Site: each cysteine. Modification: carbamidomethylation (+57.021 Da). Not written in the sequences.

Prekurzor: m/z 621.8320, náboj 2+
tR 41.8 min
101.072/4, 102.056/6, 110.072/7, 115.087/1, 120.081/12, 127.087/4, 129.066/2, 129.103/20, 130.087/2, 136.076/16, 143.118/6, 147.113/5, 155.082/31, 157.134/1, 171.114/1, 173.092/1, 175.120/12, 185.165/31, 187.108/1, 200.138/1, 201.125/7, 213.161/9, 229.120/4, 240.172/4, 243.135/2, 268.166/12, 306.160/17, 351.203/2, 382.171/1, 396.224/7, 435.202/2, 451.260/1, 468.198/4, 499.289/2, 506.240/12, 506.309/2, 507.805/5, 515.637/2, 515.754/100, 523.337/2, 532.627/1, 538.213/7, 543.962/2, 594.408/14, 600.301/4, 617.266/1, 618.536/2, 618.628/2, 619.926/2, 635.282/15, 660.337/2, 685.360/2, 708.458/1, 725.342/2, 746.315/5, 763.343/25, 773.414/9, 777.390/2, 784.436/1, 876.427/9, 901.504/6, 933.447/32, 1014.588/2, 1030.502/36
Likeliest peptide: LVPGLQEAEMR
Match confidence: 0.99
Calculated mass: 1241.6438 Da
Precursor mass error: +4.5 ppm
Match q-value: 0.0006
Protein: Polycomb group RING finger protein 3 (PCGF3, Q3KNV8)
Protein positions: 81-91
Neutral mass: 1241.649 Da
Order taken from the database: L1-V2
Fragment ions:
515.754	y9^2
1030.502	y9
933.447	y8
155.082	internal PG
185.165	a2
763.343	y6
306.160	y2
635.282	y5
506.240	y4
268.166	internal PGL
175.120	y1
213.161	b2
876.427	y7
396.224	internal PGLQ
102.056	E immonium
143.118	internal GL-28
746.315	y6-17
101.072	Q immonium
127.087	internal PG-28
435.202	y3
382.171	y6^2
171.114	internal GL

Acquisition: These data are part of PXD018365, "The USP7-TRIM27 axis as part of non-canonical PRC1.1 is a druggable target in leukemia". Material from Homo sapiens was analysed. GFP-Trap pull-downs from K562 nuclear extracts; short NuPAGE run, single-slice in-gel trypsin digestion; nano-LC C18 (50 cm) 90 min gradient on Q Exactive Plus, data-dependent top-10 HCD; MaxQuant LFQ/iBAQ. Conditions of this sample: strain: K562; genotype: expressing GFP-RING1B; treatment: vehicle (DMSO); extract: GFP-Trap pull-down. Digestion enzyme: trypsin. Tandem mass spectra were obtained by HCD.